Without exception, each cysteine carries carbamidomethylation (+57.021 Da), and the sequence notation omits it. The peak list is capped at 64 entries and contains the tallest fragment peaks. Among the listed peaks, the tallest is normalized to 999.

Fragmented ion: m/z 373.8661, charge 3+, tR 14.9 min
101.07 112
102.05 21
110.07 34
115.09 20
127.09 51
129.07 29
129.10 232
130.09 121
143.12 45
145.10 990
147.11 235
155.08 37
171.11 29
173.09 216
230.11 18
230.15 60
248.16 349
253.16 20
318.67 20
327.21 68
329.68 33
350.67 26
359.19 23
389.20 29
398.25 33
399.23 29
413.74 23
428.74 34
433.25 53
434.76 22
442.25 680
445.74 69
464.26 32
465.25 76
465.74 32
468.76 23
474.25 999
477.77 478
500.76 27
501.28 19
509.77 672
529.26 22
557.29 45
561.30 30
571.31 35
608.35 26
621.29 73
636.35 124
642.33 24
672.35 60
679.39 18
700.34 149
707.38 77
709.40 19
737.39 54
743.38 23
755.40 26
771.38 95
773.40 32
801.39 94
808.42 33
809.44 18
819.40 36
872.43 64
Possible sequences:
#1 TAGLRPM[+15.9949]ETK | 99%
Mods: oxidation on M7
Chemical formula: C46H82N14O16S
Monoisotopic mass: 1118.5754 Da
Intensity explained: 81%
Cleavages seen: 8 of 9
Order not shown by the fragments: P6-M7
Identified fragments: 101.07 = int. AG-CO, 102.05 = imm. E, 129.07 = int. AG, 129.10 = y1-H2O, 130.09 = y1-NH3, 143.12 = int. GL-CO, 145.10 = a2, 147.11 = y1, 155.08 = b2-H2O, 171.11 = int. GL, 173.09 = b2, 230.11 = b3, 230.15 = y2-H2O, 248.16 = y2, 327.21 = int. GLR, 359.19 = y3-H2O, 389.20 = y6(2+), 398.25 = int. AGLR, 413.74 = y7-CH4SO(2+), 442.25 = y8-CH4SO(2+), 445.74 = y7(2+), 465.25 = y8-H2O(2+), 465.74 = y8-NH3(2+), 474.25 = y8(2+), 477.77 = y9-CH4SO(2+), 500.76 = y9-H2O(2+), 509.77 = y9(2+), 557.29 = y5-CH4SO, 621.29 = y5, 679.39 = b7-CH4SO, 743.38 = b7, 872.43 = b8

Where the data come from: The specimen is from Homo sapiens. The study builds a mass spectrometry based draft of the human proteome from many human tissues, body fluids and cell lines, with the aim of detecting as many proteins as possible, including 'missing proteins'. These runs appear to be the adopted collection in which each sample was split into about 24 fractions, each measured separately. The enzyme used for digestion was trypsin. Fragmentation technique: HCD.